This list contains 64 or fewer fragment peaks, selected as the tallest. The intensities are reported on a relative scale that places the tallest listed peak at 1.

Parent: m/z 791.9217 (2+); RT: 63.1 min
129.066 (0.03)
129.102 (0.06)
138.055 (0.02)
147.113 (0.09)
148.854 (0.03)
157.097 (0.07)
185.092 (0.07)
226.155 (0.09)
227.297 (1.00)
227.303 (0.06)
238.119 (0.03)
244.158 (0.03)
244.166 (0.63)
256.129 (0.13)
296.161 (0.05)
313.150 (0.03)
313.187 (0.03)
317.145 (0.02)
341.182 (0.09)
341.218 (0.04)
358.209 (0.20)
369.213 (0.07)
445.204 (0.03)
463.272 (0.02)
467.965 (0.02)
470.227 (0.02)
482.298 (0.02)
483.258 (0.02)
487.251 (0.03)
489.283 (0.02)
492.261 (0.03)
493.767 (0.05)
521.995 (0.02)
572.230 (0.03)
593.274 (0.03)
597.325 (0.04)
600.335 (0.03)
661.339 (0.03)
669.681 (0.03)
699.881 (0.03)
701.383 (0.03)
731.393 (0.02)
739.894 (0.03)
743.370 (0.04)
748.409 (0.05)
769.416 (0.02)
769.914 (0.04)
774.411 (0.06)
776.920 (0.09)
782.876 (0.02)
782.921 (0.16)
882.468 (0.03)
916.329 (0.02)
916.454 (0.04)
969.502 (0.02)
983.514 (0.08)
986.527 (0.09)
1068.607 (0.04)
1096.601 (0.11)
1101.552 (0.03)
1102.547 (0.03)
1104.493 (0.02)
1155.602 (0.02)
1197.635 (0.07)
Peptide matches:
1) SPALLDRETLENPK: 99%
Modified residues: none | Chemical formula: C68H115N19O24 | Calculated monoisotopic mass: 1581.8362 Da | Precursor error: -4.7 ppm | Share of listed intensity explained: 56% | Cleavages seen: 12 of 13 | Protein: Cadherin-13 (CDH13, P55290) | Organism: Homo sapiens | Neutral mass: 1581.829 Da | Specificity: one end was not made by the enzyme
Peak assignments: y2 (244.166), y3 (358.209), parent-H2O++ (782.921), b3 (256.129), b10 (1096.601), y2-H2O (226.155), y8 (986.527), y3-NH3 (341.182), y1 (147.113), b9 (983.514), a2 (157.097), b4 (369.213), b2 (185.092), y1-H2O (129.102), y13++ (748.409), y8++ (493.767), a4 (341.218), a10 (1068.607), b6 (597.325), y6 (701.383), b9++ (492.261), y12++ (699.881), y4 (487.251), b8 (882.468), b3-H2O (238.119), y9 isotope (1102.547), b12-H2O++ (661.339), y13-NH3++ (739.894), y9 (1101.552), y5 (600.335), y4-NH3 (470.227), b5 (482.298), b9-H2O++ (483.258), y8-NH3 (969.502)

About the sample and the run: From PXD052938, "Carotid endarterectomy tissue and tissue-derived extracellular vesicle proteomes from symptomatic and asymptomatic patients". The material is from Homo sapiens. The digestion used trypsin. Recorded with HCD fragmentation (instrument: Orbitrap Exploris 480).